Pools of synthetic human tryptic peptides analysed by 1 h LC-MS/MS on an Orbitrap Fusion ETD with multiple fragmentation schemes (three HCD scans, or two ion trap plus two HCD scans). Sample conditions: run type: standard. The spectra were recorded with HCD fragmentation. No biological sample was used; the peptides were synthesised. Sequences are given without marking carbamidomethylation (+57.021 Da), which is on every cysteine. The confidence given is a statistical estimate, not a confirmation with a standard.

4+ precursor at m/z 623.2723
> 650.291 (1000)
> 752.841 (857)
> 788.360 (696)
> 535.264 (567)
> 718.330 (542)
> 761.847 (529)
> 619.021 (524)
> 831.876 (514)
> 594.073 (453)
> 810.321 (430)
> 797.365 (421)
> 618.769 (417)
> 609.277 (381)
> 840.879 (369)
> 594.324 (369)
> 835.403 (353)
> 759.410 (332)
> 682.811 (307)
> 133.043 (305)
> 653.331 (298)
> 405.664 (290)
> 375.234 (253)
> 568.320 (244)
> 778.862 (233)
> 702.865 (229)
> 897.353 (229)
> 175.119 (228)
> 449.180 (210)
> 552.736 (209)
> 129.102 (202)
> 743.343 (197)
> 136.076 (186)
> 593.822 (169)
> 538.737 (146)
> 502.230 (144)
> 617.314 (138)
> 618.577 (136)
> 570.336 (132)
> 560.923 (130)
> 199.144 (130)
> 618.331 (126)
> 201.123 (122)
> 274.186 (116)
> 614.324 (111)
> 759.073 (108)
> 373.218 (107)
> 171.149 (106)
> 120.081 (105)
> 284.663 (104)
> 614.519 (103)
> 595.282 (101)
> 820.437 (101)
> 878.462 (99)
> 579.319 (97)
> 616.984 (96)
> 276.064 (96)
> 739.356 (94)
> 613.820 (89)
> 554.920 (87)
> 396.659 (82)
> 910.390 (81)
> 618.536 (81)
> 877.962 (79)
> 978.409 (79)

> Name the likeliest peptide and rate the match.
* FCRFSPDGHLFASASCDCTVR: firm

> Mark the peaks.
120.081 Imm-F; 133.043 Imm-C(cam); 175.119 y1; 201.123 internal TV; 274.186 y2; 276.064 internal CD; 375.234 y3; 396.659 y6-18(2+); 405.664 y6(2+); 449.180 y7(2+); 535.264 y4; 552.736 b9(2+); 560.923 b15(3+); 609.277 b10(2+); 618.769 precursor-18(4+); 619.021 precursor-17(4+); 650.291 y5; 682.811 b11(2+); 718.330 b12(2+); 752.841 b13-18(2+); 761.847 b13(2+); 788.360 b14-18(2+); 797.365 b14(2+); 810.321 y6; 831.876 b15-18(2+); 840.879 b15(2+); 897.353 y7; 910.390 b7; 978.409 b17(2+)

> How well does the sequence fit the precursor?
The error is -3.0 ppm relative to the theoretical m/z of 623.2741.

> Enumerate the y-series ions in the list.
y1, y2, y3, y4, y5, y6 and y7.

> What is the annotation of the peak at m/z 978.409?
Assignment for m/z 978.409: b17(2+), i.e. the first 17 residues (FCRFSPDGHLFASASCD), charge 2+.